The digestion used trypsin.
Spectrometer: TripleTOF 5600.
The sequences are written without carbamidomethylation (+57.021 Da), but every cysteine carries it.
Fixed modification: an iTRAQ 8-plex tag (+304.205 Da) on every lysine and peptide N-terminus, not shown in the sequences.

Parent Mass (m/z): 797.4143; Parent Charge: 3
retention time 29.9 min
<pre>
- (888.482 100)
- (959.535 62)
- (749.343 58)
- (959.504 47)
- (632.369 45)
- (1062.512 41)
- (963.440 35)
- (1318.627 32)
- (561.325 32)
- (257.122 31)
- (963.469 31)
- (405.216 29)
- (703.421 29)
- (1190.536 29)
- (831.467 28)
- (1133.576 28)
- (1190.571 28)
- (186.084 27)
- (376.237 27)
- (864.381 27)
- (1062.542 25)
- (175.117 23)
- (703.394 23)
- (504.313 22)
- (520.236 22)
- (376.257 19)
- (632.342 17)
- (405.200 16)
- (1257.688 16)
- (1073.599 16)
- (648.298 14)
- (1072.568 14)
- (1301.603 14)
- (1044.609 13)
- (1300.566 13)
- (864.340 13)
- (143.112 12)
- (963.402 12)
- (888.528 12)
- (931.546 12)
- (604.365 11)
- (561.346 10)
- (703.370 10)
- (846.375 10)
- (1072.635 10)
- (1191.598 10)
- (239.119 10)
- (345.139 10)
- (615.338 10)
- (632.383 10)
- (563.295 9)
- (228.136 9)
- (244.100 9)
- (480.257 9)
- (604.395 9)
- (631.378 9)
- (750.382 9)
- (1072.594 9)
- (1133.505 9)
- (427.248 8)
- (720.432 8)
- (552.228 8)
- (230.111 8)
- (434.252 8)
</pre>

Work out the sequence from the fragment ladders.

Neutral precursor mass: 2389.221 Da, from m/z 797.4143 at charge 3+.

y series from the C-terminal end, starting value H2O + H+ (19.018):
y1 175.117: +156.099 = R
y3 405.216: +230.099 = possibly E + T, or M + V
y4 520.236: +115.020 = D
y5 648.298: +128.062 = Q
y6 749.343: +101.045 = T
y7 864.381: +115.038 = D
y8 963.440: +99.059 = V
y9 1062.512: +99.072 = V
y ion 1190.571: +128.059 = possibly Q, or A + G
y ion 1318.627: +128.056 = Q
Gap from the last y ion to MH+: 1071.60 = a stretch of undetermined residues

Start at 1.007 (a proton) and follow the b series from the N-terminus:
b1 376.257: +375.250 = A with the terminal +304.21
b2 504.313: +128.056 = Q
b3 561.325: +57.012 = G
b4 632.369: +71.044 = A
b5 703.394: +71.025 = A
b6 831.467: +128.073 = Q
b7 888.482: +57.015 = G
b8 959.535: +71.053 = A
b ion 1257.688: +298.153 = a stretch of undetermined residues

Joining the ladders at b 959.535 and y 1318.627: 113.07 = L/I
Joining the ladders at b 1257.688 and y 1190.571: 57.02 = G
Joining the ladders at b 1257.688 and y 1062.512: 71.04 = A

What the steps support is AQGAAQGALQGAVVDTQD[gap 230.099]R; they leave the rest open. Mass does not tell L from I, so L stands for either.

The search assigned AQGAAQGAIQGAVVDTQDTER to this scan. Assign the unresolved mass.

The gap of 230.099 is TE, calculated 230.090.
Calculated mass 2389.214 Da; observed 2389.221 Da.

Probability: 99%
Marked peaks: {"y1": 175.117, "y3": 405.216, "y4": 520.236, "y5": 648.298, "y6": 749.343, "y7": 864.381, "y8": 963.440, "y9": 1062.512, "y11": 1190.571, "y12": 1318.627, "b1": 376.257, "b2": 504.313, "b3": 561.325, "b4": 632.369, "b5": 703.394, "b6": 831.467, "b7": 888.482, "b8": 959.535, "b9": 1072.594, "b11": 1257.688, "y7-H2O": 846.375, "y12-NH3": 1301.603, "b4-NH3": 615.338, "a9": 1044.609, "internal GAV": 228.136, "internal DTQ": 345.139}